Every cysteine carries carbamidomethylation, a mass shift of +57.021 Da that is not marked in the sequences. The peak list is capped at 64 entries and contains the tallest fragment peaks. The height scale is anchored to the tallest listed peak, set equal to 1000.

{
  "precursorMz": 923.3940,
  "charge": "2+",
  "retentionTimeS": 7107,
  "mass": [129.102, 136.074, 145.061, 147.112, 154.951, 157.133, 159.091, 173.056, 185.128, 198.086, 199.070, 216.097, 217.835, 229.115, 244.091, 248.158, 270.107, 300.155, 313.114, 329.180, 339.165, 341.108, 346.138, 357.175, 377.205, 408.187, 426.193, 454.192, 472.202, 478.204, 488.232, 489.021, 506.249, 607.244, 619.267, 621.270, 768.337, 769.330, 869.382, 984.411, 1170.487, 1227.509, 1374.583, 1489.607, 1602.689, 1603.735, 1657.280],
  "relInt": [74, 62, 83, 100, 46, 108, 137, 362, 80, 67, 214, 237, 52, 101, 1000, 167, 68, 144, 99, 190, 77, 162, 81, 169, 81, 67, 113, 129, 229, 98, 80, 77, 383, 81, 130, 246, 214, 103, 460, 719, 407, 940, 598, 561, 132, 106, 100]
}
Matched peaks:
y1+ +K	147.112
y2+ +T	248.158
y3+ +E	377.205
y5+ +DE	621.270
y6+ +F	768.337
y7+ +T	869.382
y8+ +D	984.411
y9+ +W	1170.487
y10+ +G	1227.509
y11+ +F	1374.583
y12+ +D	1489.607
y13+ +L	1602.689
b2+ +N[+0.9840]G	173.056
b3+ +A	244.091
b4+ +L	357.175
b5+ +D	472.202
b6+ +F	619.267
y1-H2O+	129.102
y4-H2O+	488.232
b4-H2O+	339.165
b5-H2O+	454.192
a2+	145.061
a3+	216.097
a4+	329.180
int(AL-CO)	157.133
int(AL)	185.128
int(LD)	229.115
int(ALD)	300.155
W immonium	159.091
Peptide: N[+0.9840]GALDFGWDTFDEETK (98%)
PTMs: deamidation on N1
Error: -0.3 ppm
Explained intensity: 80%
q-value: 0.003
Residues whose order the peaks leave open: N1-G2, D12-E13

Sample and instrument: Conditions of this sample: organism: bacterioplankton community (unclassified bacteria); material: seawater, 0.2-3 µm filter fraction (free-living bacteria); setting: coastal North Sea, 1 m depth, spring phytoplankton bloom; time: sampling day 7; time of day: 9 pm (late); fraction: gel slice 19. enzyme=trypsin. Instrument: Q Exactive, HCD.